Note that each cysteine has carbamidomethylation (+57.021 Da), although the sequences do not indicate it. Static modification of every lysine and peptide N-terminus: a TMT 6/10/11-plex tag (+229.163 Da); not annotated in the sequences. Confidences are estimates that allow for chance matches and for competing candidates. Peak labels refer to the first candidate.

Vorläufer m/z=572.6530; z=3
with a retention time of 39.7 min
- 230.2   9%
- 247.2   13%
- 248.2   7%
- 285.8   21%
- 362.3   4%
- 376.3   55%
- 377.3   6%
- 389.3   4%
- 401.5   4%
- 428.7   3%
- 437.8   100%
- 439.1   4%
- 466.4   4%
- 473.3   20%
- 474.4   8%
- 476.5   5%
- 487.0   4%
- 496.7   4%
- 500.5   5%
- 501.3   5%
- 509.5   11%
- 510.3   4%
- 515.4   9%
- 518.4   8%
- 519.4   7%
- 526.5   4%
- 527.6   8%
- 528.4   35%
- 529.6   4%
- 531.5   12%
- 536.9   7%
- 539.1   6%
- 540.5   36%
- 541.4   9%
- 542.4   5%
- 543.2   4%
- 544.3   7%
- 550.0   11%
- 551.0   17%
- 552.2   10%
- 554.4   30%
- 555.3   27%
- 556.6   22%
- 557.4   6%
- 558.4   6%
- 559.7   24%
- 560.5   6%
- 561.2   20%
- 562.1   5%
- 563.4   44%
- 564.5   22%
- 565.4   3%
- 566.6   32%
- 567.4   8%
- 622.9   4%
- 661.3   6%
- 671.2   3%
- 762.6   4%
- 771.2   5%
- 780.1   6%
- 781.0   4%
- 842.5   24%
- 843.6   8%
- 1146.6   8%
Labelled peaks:
  376.3 y1
  473.3 y2
  285.8 y3 2+
  842.5 y6
  437.8 b6 2+
  466.4 b7 2+
  1146.6 b9
  566.6 parent-H2O 3+
  377.3 y1 isotope
  474.4 y2 isotope
  843.6 y6 isotope
Possible identities: {"RQSSADGSQPPK": "98%"}
Modifications: only the fixed ones; Chemical formula: C66[13C]8H124N20[15N]2O24; Matched intensity: 35%; Cleavages seen: 5 of 11; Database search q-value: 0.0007; Protein match: Retinoblastoma-binding protein 5 (RBBP5, Q15291); Protein's organism: Homo sapiens; Residues whose order the peaks leave open: R1-D6, S8-Q9

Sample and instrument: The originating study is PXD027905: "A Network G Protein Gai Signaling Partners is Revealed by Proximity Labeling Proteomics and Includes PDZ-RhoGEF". organism=Homo sapiens. Reduction with DTT, chloroacetamide alkylation, trypsin digestion, C18 desalting, TMT10plex labeling, pooled, high-pH reversed-phase fractionation into 8 fractions; nano-LC C18 50 cm, Orbitrap Fusion, multinotch SPS-MS3 quantitation. Enzyme: trypsin. The measurements used Orbitrap Fusion as the mass spectrometer and CID for fragmentation. Fragments were measured at unit resolution, so match them within 0.5 m/z.